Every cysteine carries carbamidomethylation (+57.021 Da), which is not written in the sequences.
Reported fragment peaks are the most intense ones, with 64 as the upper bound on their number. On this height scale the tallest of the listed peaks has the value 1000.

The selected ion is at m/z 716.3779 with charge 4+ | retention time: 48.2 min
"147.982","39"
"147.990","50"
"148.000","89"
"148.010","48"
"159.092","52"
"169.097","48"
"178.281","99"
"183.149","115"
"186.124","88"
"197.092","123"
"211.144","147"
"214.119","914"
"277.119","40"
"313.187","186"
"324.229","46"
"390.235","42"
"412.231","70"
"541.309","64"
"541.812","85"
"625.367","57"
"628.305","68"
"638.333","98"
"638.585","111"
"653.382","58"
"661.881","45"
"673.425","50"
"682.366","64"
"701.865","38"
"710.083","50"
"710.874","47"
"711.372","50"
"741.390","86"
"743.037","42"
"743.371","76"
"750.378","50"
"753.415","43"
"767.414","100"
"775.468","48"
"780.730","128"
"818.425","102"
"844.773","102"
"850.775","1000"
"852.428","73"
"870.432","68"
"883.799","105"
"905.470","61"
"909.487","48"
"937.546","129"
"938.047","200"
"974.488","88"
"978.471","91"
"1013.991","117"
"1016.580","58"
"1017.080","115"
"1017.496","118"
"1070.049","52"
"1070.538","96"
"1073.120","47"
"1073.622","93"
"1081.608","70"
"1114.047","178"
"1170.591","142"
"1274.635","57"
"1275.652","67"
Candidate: VNVPLISLAHDRCISGIFELTDHQK
Confidence: 0.99
Molecular formula: C126H204N36O38S
Error: -1.2 ppm
Cleavages seen: 15 of 24
Ion assignments: 850.775 = y22+++, 214.119 = b2, 313.187 = b3, 1114.047 = y19++, 211.144 = PL internal, 1170.591 = y20++, 780.730 = y20+++, 197.092 = b2-NH3, 1017.496 = y8, 1013.991 = y17++, 183.149 = PL-CO internal, 638.585 = y22++++ isotope, 883.799 = y23+++, 818.425 = y21+++, 638.333 = y22++++, 1070.538 = y18++, 978.471 = y16++, 186.124 = a2, 741.390 = y6, 743.371 = y19+++ isotope, 852.428 = y14++, 412.231 = y3, 870.432 = y7, 628.305 = y5, 1275.652 = y22++, 1274.635 = y11, 324.229 = PLI internal, 743.037 = y19+++, 277.119 = FE internal

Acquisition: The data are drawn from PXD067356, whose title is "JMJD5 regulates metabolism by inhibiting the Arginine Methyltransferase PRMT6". Species in the dataset: Homo sapiens and Mus musculus. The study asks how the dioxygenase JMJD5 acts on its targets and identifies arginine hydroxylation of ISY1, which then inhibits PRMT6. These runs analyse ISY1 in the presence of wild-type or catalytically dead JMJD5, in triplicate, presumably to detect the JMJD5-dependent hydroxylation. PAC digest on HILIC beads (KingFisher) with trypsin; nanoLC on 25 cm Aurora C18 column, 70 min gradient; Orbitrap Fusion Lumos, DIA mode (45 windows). Conditions of this sample: genotype: JMJD5 wild type. The protein sample was treated with trypsin for digestion. Instrument used: Orbitrap Fusion Lumos. Fragmentation used: HCD.